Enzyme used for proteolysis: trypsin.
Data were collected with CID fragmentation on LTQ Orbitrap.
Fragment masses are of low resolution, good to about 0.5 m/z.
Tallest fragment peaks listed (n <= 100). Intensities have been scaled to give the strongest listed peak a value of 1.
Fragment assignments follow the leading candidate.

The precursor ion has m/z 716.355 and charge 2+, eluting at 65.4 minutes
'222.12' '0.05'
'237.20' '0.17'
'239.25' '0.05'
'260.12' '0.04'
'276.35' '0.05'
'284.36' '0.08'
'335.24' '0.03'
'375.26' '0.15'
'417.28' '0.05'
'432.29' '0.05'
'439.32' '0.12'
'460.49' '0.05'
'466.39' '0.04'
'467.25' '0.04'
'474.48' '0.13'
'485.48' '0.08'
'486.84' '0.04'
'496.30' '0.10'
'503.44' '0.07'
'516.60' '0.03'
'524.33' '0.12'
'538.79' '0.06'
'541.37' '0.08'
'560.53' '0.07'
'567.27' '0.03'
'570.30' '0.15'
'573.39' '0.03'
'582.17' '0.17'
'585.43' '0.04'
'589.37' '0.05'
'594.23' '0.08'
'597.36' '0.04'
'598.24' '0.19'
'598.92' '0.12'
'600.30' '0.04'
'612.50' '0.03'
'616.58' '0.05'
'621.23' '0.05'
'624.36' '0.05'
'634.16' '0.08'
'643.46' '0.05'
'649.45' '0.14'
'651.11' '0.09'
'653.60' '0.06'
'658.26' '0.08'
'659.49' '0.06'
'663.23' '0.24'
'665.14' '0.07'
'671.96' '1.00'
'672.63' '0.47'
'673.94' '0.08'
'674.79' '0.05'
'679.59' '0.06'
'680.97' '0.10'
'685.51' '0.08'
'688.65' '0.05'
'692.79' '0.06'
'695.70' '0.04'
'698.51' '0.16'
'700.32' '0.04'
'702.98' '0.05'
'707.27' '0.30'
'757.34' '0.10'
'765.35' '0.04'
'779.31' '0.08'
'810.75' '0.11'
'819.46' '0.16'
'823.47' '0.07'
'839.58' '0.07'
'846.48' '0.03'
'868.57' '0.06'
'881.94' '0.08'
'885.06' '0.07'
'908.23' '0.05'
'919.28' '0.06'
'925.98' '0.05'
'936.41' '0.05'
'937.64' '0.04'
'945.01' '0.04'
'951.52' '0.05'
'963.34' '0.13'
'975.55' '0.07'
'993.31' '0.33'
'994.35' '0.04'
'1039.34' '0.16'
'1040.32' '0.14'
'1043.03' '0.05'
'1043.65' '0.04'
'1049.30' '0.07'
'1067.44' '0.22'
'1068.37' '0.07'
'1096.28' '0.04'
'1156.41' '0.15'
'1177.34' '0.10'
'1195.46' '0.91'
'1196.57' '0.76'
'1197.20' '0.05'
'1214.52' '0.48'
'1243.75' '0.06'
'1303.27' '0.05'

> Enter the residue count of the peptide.
13 amino acid residues.

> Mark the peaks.
b(12)++ at 671.96, b(11) at 1195.46, b(11) iso1 at 1196.57, y(10) at 993.31, p-H2O++ at 707.27, b(11)++ at 598.24, y(2) at 237.20, b(9) at 1039.34, y(11) at 1156.41, b(3) at 439.32, b(11)-H2O at 1177.34, b(4) at 496.30, b(7) at 779.31, y(9) at 936.41, y(10) iso1 at 994.35, b(10) at 1096.28

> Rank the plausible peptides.
KFYGPEGPYGVFA
Confidence in the match: almost certain, 99%

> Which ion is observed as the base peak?
Peak m/z 671.96 -> b(12)++: the first 12 residues (KFYGPEGPYGVF), charge 2+.

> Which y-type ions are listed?
y2, y9, y10 and y11.